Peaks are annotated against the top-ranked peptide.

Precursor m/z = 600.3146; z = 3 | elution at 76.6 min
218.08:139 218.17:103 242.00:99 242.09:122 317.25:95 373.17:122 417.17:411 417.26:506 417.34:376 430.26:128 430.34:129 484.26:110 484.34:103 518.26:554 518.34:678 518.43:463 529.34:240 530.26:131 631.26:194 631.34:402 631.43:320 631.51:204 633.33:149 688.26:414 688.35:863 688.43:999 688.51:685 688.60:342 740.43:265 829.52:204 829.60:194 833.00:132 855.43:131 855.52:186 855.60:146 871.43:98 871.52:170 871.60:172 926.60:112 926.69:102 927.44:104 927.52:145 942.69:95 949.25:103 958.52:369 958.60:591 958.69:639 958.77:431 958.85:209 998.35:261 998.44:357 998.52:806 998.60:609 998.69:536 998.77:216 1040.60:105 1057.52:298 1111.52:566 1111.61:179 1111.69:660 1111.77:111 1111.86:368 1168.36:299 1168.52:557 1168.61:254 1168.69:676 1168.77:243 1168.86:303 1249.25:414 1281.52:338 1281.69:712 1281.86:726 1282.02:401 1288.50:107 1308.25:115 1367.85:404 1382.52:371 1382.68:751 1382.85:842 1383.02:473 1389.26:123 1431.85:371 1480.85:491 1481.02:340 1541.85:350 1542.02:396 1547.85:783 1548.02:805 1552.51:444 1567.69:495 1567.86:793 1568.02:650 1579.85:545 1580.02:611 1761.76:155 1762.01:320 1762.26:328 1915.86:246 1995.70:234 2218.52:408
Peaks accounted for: 417.26 is y3; 518.34 is y4; 631.34 is y5; 688.43 is y6; 1542.02 is y14; 373.17 is b4; 927.52 is b9; 998.52 is b10; 1111.69 is b11; 1168.69 is b12; 1281.86 is b13; 1382.85 is b14; 855.52 is y8-17; 529.34 is a6
Putative IDs:
- SGIDPSQIEAIGITNQR	90%
Modifications: none; Chemical formula: C75H127N23O28; Calculated mass: 1797.9221 Da; Precursor mass error: -0.1 ppm; Intensity explained: 21%; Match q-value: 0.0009; From protein: Glycerol kinase (glpK, Q6MTY7)

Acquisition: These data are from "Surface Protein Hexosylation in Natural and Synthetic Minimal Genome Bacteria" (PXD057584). The study's record names Mycoplasmoides genitalium G37 and Mycoplasma mycoides subsp. capri str. GM12. Cleavage enzyme: trypsin. Instrument of acquisition: LTQ Orbitrap Velos Pro. MS2 resolution: low (0.5 m/z tolerance).